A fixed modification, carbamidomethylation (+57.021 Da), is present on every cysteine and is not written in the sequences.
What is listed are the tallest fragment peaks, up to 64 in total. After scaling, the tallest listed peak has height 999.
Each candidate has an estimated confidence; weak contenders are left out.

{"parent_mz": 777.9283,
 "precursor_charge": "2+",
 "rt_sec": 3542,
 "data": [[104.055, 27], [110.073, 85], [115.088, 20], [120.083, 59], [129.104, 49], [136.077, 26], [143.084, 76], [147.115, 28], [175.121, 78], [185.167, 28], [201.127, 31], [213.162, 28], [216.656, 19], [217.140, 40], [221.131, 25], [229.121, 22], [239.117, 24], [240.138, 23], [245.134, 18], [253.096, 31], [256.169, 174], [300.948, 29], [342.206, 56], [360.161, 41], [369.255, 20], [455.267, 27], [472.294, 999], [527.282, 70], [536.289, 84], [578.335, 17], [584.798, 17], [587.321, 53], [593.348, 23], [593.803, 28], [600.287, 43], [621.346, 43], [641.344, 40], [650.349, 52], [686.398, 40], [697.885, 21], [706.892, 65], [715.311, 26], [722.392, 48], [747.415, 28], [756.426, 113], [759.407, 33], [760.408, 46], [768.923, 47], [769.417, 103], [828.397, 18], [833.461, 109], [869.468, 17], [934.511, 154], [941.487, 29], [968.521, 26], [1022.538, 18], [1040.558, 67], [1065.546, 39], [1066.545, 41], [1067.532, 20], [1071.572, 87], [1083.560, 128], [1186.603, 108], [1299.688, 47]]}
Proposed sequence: [+43.0058]-VILDHTFVDPSLR, 80%
Measured neutral mass: 1553.842 Da
Annotation:
y1 +R 175.121
y4 +PSL 472.294
y5 +D 587.321
y6 +V 686.398
y7 +F 833.461
y8 +T 934.511
y9 +H 1071.572
y9++ 536.289
y10 +D 1186.603
y10++ 593.803
y11 +L 1299.688
y11++ 650.349
y12++ +I 706.892
b1 +[+43.0058]-V 143.084
b2 +I 256.169
b3 +L 369.255
b5 +DH 621.346
b6 +T 722.392
b7 +F 869.468
b9 +VD 1083.560
y4-NH3 455.267
y9-H2O++ 527.282
y10-H2O++ 584.798
y11-H2O++ 641.344
y12-H2O++ 697.885
b9-H2O 1065.546
a1 115.088
a5 593.348
parent-H2O++ 768.923
parent-NH3++ 769.417
int SL 201.127
int LD 229.121
int HT 239.117
int DH 253.096
int ILD 342.206
imm. H 110.073
imm. F 120.083
b9-H2O 13C 1066.545

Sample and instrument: Sample conditions: material: bacterial cells; medium: meat simulation medium; time: exponential growth phase. Enzymatic digestion was performed using trypsin. How were the spectra acquired? On Q Exactive HF-X, using HCD.